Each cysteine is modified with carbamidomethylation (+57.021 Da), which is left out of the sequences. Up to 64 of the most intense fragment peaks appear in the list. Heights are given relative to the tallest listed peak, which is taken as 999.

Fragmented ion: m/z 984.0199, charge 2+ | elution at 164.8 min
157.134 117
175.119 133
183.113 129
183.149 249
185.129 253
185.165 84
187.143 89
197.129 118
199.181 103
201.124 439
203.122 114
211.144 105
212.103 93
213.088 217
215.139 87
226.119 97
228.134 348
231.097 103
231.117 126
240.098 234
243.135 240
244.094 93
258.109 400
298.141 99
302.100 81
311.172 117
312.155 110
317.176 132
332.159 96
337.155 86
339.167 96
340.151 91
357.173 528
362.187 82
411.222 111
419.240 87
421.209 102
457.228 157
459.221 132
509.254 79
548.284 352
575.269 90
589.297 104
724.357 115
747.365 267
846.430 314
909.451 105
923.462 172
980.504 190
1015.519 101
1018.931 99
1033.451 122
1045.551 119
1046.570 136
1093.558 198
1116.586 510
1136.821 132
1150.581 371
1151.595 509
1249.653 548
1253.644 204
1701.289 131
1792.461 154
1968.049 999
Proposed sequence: APLHEIFDGIGVMVQEVL, 70%
Neutral mass: 1966.025 Da
Labelled peaks:
419.240	b4
548.284	b5
923.462	b8
1093.558	b10
1150.581	b11
1249.653	b12
909.451	b17-H2O²⁺
1151.595	b11 iso1

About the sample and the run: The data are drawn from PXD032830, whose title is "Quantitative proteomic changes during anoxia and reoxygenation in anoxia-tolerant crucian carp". The sample: organism: Carassius carassius. Digested with trypsin. The instrument used was Q Exactive.